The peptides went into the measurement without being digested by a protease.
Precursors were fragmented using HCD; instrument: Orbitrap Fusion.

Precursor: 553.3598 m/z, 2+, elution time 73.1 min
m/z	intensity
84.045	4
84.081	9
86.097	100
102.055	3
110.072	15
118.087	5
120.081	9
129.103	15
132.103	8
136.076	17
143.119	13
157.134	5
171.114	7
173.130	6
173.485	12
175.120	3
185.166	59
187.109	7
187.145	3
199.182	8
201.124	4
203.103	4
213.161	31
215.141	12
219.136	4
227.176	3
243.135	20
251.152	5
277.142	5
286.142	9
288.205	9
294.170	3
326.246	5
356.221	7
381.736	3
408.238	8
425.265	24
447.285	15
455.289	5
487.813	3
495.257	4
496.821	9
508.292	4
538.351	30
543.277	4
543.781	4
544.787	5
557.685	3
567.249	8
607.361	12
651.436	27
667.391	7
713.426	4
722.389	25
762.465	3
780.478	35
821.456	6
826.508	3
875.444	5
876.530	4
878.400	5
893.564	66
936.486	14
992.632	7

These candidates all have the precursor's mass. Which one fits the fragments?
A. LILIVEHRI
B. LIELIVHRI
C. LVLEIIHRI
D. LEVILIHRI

Which one? C, LVLEIIHRI. Matched b and y ions by option: 7 for A, 8 for B, 14 for C and 10 for D.

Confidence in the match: 99%
Ions assigned: 132.103 (y1+); 288.205 (y2+); 425.265 (y3+); 538.351 (y4+); 651.436 (y5+); 780.478 (y6+); 893.564 (y7+); 447.285 (y7++); 992.632 (y8+); 496.821 (y8++); 213.161 (b2+); 326.246 (b3+); 455.289 (b4+); 487.813 (b8++); 408.238 (y3-NH3+); 762.465 (y6-H2O+); 381.736 (y6-H2O++); 876.530 (y7-NH3+); 185.166 (a2+); 199.182 (internal-II-CO); 215.141 (internal-LE-CO); 227.176 (internal-II); 243.135 (internal-LE); 251.152 (internal-IH); 294.170 (internal-HR); 356.221 (internal-LEI); 84.045 (immonium E-H2O); 86.097 (immonium L/I); 102.055 (immonium E); 110.072 (immonium H)